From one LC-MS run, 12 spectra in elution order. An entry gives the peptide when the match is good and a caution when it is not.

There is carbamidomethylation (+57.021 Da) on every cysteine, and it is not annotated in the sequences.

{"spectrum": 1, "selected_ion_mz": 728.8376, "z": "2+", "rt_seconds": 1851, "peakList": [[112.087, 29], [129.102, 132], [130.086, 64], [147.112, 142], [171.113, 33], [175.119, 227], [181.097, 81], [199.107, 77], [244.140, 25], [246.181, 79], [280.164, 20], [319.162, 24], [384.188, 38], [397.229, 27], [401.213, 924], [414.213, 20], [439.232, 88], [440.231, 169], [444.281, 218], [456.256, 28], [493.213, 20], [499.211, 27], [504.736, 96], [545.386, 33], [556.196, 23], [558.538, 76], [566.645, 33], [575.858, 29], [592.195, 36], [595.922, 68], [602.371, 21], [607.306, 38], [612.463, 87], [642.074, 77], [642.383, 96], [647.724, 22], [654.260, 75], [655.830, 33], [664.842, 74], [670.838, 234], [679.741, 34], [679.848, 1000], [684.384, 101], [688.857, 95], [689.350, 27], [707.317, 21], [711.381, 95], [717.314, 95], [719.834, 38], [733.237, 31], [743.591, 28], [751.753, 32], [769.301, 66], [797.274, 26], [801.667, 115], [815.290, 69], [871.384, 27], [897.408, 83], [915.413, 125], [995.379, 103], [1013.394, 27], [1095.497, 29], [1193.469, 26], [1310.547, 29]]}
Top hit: unassigned
Precursor neutral mass: 1455.661 Da

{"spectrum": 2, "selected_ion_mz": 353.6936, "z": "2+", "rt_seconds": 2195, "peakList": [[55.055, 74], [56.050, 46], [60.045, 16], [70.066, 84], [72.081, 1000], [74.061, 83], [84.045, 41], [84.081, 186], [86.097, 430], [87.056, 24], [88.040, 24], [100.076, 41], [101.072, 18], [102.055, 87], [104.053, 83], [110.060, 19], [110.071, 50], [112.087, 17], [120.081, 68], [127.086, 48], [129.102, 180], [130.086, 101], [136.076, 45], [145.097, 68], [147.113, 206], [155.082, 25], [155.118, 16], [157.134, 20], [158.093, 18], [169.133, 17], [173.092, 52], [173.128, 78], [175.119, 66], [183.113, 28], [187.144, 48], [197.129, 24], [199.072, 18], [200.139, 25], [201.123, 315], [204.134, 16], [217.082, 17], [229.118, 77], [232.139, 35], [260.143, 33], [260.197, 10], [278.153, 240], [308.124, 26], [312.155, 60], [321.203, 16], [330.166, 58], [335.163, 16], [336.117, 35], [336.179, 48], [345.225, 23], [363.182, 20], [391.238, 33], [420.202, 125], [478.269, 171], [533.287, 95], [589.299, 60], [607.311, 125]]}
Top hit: unknown
Precursor neutral mass: 705.373 Da

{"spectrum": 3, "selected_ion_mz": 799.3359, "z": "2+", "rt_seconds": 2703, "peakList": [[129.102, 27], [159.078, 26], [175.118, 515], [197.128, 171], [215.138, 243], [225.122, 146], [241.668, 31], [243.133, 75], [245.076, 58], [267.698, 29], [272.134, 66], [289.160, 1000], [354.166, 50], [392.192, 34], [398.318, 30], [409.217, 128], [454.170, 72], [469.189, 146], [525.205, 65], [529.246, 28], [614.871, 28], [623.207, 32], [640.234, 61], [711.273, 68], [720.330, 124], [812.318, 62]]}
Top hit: unknown
Precursor neutral mass: 1596.657 Da

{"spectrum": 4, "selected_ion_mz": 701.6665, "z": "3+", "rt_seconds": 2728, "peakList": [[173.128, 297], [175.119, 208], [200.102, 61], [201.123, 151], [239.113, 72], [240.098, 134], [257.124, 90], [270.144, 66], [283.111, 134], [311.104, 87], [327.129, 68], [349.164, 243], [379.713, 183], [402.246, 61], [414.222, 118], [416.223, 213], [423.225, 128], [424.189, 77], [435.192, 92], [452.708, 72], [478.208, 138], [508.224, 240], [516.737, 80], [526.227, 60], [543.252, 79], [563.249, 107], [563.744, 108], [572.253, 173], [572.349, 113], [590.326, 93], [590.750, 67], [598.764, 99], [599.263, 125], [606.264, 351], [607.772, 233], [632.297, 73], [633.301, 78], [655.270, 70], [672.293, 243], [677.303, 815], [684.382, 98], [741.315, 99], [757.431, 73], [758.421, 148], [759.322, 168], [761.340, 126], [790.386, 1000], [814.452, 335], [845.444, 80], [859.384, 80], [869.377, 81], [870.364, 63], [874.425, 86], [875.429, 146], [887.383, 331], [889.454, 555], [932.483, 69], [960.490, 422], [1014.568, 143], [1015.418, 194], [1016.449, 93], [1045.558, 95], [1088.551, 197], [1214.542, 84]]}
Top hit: no reliable match
Precursor neutral mass: 2101.978 Da

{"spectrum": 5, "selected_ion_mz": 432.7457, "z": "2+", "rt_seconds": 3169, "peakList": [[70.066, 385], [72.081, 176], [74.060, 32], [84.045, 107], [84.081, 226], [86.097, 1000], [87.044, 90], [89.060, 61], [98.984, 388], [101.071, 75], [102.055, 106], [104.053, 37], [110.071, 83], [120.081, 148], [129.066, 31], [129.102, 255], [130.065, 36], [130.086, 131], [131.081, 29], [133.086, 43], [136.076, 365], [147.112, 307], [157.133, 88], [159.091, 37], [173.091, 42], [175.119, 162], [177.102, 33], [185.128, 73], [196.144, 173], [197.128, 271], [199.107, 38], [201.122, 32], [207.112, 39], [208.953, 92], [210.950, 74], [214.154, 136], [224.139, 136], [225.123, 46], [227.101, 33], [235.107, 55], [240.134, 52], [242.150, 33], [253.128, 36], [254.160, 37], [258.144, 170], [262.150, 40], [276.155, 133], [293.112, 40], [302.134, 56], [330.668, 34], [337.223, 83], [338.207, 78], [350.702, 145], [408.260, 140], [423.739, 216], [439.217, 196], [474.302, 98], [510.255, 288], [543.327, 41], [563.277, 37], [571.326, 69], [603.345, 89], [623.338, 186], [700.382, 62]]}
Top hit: QLLAYEK - fairly confident, 95%
Explained intensity: 60%
Source protein: DCC-interacting protein 13-beta (Appl2, Q8K3G9)
Protein positions: 64-70
Precursor neutral mass: 863.477 Da
Order taken from the database: Q1-L2
Identified fragments:
ion	m/z
y1	147.112
y2	276.155
y3	439.217
y4	510.255
y5	623.338
b2	242.150
y1-H2O	129.102
y1-NH3	130.086
y2-H2O	258.144
b2-H2O	224.139
b2-NH3	225.123
b3-H2O	337.223
b3-NH3	338.207
b4-H2O	408.260
b5-H2O	571.326
a1	101.071
a2	214.154
precursor-H2O 2+	423.739
int. LA-CO	157.133
int. LA	185.128
int. AY-CO	207.112
int. AY	235.107
int. YE	293.112
immonium E-H2O	84.045
immonium K-NH3	84.081
immonium L/I	86.097
immonium E	102.055
immonium Y	136.076

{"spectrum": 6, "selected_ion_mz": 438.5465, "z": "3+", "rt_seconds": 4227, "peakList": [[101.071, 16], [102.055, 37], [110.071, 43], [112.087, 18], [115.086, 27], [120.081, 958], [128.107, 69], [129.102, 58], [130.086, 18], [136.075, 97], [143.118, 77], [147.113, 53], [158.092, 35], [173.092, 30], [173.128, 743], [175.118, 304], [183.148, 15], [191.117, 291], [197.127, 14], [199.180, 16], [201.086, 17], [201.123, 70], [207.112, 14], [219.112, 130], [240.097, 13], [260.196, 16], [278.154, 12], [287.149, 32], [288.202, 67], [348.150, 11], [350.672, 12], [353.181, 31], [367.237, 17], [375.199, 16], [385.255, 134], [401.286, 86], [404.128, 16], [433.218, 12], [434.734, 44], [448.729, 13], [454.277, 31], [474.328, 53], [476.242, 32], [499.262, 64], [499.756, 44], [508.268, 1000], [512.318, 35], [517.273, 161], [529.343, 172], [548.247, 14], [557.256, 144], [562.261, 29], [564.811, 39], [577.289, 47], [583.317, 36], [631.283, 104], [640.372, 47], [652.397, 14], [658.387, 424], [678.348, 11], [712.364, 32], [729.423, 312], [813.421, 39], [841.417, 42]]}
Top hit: unidentified
Precursor neutral mass: 1312.618 Da

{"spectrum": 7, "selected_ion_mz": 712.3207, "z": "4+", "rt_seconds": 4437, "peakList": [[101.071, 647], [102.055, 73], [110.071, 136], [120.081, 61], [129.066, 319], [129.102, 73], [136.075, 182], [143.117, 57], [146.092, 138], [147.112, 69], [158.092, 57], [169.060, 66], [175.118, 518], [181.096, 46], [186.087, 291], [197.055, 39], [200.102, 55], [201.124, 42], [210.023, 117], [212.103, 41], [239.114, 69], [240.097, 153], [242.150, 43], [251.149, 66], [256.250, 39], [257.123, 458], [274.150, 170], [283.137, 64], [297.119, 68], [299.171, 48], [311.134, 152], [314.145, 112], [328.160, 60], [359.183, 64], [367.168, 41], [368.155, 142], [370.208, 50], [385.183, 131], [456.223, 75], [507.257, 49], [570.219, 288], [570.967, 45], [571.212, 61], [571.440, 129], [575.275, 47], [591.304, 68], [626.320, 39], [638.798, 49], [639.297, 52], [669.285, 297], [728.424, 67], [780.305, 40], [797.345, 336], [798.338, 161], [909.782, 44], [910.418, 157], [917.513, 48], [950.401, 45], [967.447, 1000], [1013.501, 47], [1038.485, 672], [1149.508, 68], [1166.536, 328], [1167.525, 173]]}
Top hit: unknown
Precursor neutral mass: 2845.254 Da

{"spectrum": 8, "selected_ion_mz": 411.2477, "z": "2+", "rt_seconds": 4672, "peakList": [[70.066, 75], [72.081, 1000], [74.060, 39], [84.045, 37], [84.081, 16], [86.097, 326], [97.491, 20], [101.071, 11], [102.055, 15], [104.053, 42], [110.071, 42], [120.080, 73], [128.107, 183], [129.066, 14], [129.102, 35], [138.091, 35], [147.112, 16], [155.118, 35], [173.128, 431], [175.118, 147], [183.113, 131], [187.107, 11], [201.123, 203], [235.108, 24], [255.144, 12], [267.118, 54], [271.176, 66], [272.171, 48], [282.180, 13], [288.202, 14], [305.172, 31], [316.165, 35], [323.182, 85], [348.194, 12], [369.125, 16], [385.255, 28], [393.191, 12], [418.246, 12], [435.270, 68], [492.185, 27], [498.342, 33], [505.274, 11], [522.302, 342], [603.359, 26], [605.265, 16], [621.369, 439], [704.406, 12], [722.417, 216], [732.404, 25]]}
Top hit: VTVSFIR - confident, 98%
Explained intensity: 78%
Source protein: Unconventional myosin-Vb (Myo5b, P21271)
Protein positions: 1759-1765
Precursor neutral mass: 820.481 Da
Order taken from the database: none
Identified fragments:
ion	m/z
y1	175.118
y2	288.202
y3	435.270
y4	522.302
y5	621.369
y6	722.417
b2	201.123
y2-NH3	271.176
y3-NH3	418.246
y4-NH3	505.274
y5-H2O	603.359
y6-H2O	704.406
b2-H2O	183.113
b3-H2O	282.180
a2	173.128
int. VS	187.107
int. SF	235.108
immonium V	72.081
immonium T	74.060
immonium L/I	86.097
immonium F	120.080

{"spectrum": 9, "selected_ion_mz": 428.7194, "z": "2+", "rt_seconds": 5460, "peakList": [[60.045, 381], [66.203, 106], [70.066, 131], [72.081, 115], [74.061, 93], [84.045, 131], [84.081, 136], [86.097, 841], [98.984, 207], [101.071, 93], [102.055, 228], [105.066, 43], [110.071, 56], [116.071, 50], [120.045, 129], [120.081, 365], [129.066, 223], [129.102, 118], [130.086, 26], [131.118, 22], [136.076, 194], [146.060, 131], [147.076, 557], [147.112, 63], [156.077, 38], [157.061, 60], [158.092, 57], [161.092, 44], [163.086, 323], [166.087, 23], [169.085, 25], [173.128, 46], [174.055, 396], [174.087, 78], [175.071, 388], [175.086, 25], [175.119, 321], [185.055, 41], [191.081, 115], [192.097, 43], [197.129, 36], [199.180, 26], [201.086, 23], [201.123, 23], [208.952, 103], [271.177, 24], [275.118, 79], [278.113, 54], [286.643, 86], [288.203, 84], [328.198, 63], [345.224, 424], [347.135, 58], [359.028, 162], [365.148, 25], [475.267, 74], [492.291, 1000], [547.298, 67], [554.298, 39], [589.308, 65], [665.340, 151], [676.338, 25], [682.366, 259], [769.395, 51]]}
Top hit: unidentified
Precursor neutral mass: 855.424 Da

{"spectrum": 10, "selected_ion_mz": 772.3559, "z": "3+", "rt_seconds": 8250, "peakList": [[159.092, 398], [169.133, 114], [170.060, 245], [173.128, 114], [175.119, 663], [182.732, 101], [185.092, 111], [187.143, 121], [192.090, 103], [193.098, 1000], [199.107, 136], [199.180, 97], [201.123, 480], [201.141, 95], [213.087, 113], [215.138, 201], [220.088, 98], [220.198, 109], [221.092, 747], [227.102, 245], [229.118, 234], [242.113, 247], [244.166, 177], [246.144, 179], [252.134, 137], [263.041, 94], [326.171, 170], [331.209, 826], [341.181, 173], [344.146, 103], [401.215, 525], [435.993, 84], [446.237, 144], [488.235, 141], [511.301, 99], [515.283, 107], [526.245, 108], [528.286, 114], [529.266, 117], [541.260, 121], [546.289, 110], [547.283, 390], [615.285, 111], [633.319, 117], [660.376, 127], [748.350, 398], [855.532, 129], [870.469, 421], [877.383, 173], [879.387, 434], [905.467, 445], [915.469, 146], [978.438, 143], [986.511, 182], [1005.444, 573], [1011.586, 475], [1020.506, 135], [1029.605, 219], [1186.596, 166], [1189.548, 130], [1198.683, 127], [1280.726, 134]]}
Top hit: not identified
Precursor neutral mass: 2314.046 Da

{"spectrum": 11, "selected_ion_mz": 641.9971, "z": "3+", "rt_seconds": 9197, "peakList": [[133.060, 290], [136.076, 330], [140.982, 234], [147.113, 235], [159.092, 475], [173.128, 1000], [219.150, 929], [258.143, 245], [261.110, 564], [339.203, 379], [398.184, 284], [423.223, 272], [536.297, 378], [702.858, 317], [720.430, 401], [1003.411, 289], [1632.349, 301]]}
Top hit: unknown
Precursor neutral mass: 1922.969 Da

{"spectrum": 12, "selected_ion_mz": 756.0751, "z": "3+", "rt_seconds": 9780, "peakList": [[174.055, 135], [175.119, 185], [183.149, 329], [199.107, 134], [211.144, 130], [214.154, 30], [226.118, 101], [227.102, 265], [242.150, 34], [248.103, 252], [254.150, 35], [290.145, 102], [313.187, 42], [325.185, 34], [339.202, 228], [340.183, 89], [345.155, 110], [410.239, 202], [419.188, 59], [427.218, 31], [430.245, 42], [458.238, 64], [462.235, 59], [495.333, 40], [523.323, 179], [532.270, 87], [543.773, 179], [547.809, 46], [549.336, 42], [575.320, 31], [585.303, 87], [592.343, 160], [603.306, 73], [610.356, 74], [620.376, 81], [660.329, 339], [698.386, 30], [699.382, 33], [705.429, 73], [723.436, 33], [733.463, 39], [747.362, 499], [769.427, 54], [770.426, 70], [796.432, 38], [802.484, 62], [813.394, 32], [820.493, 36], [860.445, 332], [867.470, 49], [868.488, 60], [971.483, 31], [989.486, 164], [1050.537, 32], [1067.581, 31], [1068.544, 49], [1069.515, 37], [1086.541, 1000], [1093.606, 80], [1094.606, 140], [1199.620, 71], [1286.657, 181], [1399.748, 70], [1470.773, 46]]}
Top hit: unassigned
Precursor neutral mass: 2265.203 Da
Some peaks fit a peptide that may have been co-isolated: QIFNVNNLNLPQVALSFGFK (3+), giving b2 242.150, y5 585.303, y6 698.386, y7 769.427, y8 868.488, y10 1093.606

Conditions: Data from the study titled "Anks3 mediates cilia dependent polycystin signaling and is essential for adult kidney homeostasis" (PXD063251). The sample was prepared from Mus musculus. Conditions of this sample: strain: Pkd1 flox/flox; Pax8rtTA; TetOCre; material: primary kidney cell culture; extract: anti-Anks3 immunoprecipitate, 75 kDa gel band. Digestion: trypsin. Run on Q Exactive Plus.